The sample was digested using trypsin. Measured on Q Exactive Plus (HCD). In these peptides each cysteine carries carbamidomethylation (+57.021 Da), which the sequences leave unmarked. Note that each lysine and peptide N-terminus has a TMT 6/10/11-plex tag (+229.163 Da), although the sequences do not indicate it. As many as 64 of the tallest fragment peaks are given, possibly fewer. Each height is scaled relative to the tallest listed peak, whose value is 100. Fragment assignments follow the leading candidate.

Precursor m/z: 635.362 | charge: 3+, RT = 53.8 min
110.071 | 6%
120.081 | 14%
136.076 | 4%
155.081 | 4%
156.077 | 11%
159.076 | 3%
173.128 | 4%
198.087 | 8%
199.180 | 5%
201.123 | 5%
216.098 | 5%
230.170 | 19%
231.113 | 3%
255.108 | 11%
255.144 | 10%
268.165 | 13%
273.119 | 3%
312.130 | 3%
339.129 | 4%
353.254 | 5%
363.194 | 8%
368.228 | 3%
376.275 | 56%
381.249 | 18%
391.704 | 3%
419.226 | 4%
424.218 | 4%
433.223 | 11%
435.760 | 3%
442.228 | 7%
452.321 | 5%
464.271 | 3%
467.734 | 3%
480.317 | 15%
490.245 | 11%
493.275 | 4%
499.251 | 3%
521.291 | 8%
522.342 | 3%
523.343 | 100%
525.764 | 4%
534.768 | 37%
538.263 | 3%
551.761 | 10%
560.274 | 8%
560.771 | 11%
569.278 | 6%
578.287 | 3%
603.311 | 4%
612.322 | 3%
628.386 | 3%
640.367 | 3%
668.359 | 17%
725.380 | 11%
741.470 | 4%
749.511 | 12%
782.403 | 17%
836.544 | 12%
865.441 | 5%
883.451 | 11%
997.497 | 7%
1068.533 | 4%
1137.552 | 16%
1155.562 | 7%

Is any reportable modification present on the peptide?
Modifications to report: none.

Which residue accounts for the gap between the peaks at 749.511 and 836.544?
The interval measures 87.033 and matches serine (S), residue mass 87.032.

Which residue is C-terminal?
It is lysine (K).

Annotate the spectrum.
376.275  y1
523.343  y2
749.511  y4
836.544  y5
464.271  b2
521.291  b3
668.359  b4
725.380  b5
782.403  b6
883.451  b7
997.497  b8
1068.533  b9
1155.562  b10
865.441  b7-H2O
1137.552  b10-H2O
640.367  a4
159.076  internal GT
173.128  internal SL-CO
198.087  internal TN-H2O
201.123  internal SL
216.098  internal TN
255.108  internal GTN-H2O
273.119  internal GTN
120.081  imm F
230.170  whole tag

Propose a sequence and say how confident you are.
SFGFGGTNASLLFK (near certain)

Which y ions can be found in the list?
y1, y2, y4 and y5.

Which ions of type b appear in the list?
b2, b3, b4, b5, b6, b7, b8, b9 and b10.

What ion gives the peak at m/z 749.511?
The identity of the m/z 749.511 peak is y4: the last 4 residues (LLFK), charge 1+.